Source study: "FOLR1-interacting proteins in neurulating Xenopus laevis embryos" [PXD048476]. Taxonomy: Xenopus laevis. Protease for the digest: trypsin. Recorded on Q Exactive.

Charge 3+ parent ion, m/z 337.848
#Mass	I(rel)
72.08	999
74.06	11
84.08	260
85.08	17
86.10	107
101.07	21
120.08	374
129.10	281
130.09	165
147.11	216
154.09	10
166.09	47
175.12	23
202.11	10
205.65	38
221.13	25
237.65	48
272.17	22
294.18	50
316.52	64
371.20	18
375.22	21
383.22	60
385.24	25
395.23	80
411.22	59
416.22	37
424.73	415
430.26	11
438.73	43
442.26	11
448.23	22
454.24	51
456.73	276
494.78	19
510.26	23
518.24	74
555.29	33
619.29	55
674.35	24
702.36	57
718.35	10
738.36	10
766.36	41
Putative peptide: VM[+15.9949]RVDTFK
Posterior probability: 99%
Also possible: n/a
Mods: oxidation on M2; Molecular formula: C44H74N12O13S; Cleavages seen: 7 of 7; Stretches of unproven order: none
What each peak is: imm(V) 72.08 | y1++ 74.06 | imm(F) 120.08 | y1-H2O 129.10 | y1-NH3 130.09 | y1 147.11 | b3++ 202.11 | y2 294.18 | p-CH4SO+++ 316.52 | int. RVD 371.20 | a3 375.22 | y6++ 383.22 | y3 395.23 | y7-CH4SO++ 424.73 | y7++ 456.73 | y4 510.26 | int. M[+15.9949]RVD 518.24 | b6 718.35